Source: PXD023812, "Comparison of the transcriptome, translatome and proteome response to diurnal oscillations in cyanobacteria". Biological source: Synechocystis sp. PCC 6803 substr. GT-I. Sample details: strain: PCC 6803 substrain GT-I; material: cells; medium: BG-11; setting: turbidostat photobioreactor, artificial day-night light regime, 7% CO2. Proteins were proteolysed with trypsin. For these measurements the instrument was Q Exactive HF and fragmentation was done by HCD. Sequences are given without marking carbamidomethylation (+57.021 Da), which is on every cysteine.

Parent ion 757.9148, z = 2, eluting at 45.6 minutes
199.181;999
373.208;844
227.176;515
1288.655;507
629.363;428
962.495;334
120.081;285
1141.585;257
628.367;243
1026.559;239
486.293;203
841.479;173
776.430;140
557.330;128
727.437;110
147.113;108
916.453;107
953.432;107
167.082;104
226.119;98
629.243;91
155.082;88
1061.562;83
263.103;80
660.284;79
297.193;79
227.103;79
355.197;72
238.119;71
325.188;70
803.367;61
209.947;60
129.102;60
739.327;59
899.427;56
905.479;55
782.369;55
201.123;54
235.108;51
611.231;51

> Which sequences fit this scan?
IIFDGQNVAALPEK
P(correct): 99%

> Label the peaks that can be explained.
  199.181 a2
  373.208 y3
  227.176 b2
  1288.655 y12
  120.081 immonium F
  1141.585 y11
  628.367 y6
  1026.559 y10
  486.293 y4
  841.479 y8
  557.330 y5
  727.437 y7
  147.113 y1
  263.103 int(FD)
  227.103 int(PE)
  355.197 y3-H2O
  129.102 y1-H2O
  235.108 int(FD-CO)

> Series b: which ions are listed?
b2.

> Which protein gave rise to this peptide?
ABC transporter (sll1927, P73220), residues 447 to 460.